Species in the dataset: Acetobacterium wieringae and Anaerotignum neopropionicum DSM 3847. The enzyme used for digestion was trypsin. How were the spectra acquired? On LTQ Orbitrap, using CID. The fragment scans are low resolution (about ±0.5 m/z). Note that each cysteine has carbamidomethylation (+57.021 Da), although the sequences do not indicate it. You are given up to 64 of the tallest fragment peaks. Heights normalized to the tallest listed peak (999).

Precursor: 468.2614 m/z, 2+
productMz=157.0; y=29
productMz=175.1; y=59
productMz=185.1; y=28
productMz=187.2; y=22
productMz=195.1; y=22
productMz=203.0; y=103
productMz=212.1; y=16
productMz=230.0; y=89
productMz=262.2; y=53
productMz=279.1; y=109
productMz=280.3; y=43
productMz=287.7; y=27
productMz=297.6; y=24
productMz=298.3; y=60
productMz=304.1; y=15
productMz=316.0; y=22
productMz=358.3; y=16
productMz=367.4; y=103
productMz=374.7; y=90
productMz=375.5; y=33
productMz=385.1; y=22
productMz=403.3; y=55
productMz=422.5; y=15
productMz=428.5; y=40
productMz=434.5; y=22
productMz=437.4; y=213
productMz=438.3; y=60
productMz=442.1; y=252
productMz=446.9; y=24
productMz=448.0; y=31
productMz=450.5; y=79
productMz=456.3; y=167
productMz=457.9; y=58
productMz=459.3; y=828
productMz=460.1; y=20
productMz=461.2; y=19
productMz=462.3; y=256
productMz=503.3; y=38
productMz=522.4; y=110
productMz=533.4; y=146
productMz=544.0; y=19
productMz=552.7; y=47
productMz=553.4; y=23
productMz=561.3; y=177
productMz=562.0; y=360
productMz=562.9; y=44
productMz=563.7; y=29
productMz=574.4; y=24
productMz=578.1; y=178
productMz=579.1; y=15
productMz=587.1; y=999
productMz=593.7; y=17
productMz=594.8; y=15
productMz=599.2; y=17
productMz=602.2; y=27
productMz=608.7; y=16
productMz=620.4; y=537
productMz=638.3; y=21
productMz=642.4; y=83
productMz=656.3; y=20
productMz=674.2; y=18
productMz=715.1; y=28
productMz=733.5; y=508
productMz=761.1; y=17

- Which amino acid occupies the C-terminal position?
  Arginine, i.e. R.

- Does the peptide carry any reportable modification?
  The answer is no.

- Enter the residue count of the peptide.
  9 amino acid residues.

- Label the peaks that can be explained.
  - 262.2: y2
- 462.3: y4
- 533.4: y5
- 620.4: y6
- 733.5: y7
- 367.4: y7²⁺
- 203.0: b2
- 403.3: b4
- 561.3: b6
- 157.0: y1-H2O
- 185.1: b2-H2O
- 298.3: b3-H2O
- 456.3: b5-H2O
- 656.3: b7-H2O
- 459.3: parent-H2O²⁺

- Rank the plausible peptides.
  TTISASLSR - very strong, 99%

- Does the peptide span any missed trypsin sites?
  Missed sites: 0.

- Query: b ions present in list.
  b2, b4 and b6.

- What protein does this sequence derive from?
  AAA family ATPase (LNN31_14555, A0ABY6HBX7, Acetobacterium wieringae), residues 14 to 22 (shared; other genes: 2).